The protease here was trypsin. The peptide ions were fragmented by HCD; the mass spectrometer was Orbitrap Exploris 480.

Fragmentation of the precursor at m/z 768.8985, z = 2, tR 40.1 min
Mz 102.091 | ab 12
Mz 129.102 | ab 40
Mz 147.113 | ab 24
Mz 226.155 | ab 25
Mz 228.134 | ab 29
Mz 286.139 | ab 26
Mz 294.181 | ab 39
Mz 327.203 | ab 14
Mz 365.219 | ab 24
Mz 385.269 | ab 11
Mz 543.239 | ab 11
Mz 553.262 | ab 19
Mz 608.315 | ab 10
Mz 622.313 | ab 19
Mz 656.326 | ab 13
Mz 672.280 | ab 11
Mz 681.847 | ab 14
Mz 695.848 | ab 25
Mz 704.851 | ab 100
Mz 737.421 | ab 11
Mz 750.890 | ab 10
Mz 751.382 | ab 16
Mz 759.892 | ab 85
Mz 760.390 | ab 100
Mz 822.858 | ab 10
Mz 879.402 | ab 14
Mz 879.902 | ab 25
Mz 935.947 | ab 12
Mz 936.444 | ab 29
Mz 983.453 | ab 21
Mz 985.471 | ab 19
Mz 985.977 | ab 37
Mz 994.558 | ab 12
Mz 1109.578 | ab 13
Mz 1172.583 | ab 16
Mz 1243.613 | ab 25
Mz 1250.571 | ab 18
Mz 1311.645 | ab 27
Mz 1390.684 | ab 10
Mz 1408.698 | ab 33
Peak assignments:
  129.10 y_1-18
  147.11 y_1
  226.16 b_2
  294.18 y_2
  365.22 y_3
  543.24 b_5
  622.31 b_12^2+
  656.33 y_12^2+
  672.28 b_6
  695.85 b_13^2+
  704.85 y_13^2+
  737.42 y_7
  759.89 precursor-18^2+
  760.39 precursor-17^2+
  994.56 y_9
  1109.58 y_10
  1172.58 b_11
  1243.61 b_12
  1311.65 y_12
  1390.68 b_13
  1408.70 y_13
Ranked matches:
1. KPSDDEKTSALAFK (0.99)
Formula: C67H109N17O24 | Mass error: -0.4 ppm | Bonds covered: 9 of 13 | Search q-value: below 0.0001